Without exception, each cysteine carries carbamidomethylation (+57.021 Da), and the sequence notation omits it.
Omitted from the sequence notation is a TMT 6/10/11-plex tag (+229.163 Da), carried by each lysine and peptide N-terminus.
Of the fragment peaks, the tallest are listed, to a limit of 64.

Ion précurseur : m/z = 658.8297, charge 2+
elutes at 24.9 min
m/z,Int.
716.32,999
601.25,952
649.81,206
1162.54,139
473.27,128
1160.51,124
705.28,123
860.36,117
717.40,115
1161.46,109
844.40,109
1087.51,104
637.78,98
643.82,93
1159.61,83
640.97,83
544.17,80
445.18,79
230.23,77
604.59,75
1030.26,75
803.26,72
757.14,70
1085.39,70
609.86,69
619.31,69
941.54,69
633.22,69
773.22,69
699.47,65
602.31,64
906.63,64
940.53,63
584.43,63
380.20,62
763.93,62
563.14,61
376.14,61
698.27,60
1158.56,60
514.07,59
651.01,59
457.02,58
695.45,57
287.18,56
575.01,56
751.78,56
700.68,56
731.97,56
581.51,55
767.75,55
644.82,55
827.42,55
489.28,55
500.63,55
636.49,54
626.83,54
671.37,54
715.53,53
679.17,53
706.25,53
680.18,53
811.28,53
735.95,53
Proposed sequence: GWAGDSGPQGR, 99%
PTMs: only the fixed ones; Formula: C53[13C]4H86N17[15N]O18; Calculated mass: 1315.6472 Da; Precursor mass error: -1.8 ppm; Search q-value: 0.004; Protein: Collagen alpha-2(IV) chain (COL4A2, P08572); Organism: Homo sapiens; Order not shown by the fragments: D5-S6, P8-Q9, G10-R11
Ions assigned: {"287.18": "b1+", "445.18": "a2+", "473.27": "b2+", "544.17": "b3+", "601.25": "y6+ or b4+", "649.81": "precursor-H2O++", "716.32": "y7+", "717.40": "y7+ isotope", "773.22": "y8+", "803.26": "b6+", "844.40": "y9+", "860.36": "b7+", "1085.39": "b9+"}

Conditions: The sample analysed here came from Homo sapiens. The proteins underwent trypsin digestion. Instrument: Orbitrap Fusion; fragmentation: CID. Expect fragment mass errors of up to 0.5 m/z.